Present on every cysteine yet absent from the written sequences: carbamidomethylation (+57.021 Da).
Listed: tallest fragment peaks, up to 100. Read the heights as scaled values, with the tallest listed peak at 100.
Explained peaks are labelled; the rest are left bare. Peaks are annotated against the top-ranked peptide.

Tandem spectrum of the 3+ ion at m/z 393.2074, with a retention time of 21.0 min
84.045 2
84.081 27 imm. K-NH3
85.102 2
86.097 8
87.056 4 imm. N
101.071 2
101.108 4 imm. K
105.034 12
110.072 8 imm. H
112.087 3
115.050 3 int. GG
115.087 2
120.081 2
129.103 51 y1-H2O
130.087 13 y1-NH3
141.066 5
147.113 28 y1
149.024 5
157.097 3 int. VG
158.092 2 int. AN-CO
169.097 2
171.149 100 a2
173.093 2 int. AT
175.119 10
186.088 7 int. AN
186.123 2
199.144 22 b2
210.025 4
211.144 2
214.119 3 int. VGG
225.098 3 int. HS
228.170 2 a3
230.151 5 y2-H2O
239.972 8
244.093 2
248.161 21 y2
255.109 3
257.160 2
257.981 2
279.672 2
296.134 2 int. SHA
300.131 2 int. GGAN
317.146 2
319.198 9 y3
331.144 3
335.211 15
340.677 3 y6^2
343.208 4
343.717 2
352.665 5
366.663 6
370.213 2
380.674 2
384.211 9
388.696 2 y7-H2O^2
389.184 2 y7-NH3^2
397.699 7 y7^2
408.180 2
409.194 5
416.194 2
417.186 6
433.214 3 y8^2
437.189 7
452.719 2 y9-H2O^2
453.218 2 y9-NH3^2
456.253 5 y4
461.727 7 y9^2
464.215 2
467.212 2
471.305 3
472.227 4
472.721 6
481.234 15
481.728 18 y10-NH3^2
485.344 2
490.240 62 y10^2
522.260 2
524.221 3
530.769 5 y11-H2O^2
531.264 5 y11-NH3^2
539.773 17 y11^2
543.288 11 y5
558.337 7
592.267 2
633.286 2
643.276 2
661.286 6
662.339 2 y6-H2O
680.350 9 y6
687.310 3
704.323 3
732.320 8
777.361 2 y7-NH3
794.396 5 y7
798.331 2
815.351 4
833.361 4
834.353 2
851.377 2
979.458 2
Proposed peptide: VVGGANHSHATK
Reliability: 99%
Modifications: none; Molecular formula: C49H80N18O16; Share of listed intensity explained: 67%; Bond coverage: 11 of 11

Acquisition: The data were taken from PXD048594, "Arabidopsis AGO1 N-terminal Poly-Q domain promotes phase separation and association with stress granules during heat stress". The sample was prepared from Arabidopsis thaliana. Digested with trypsin. The instrument was Q Exactive Plus.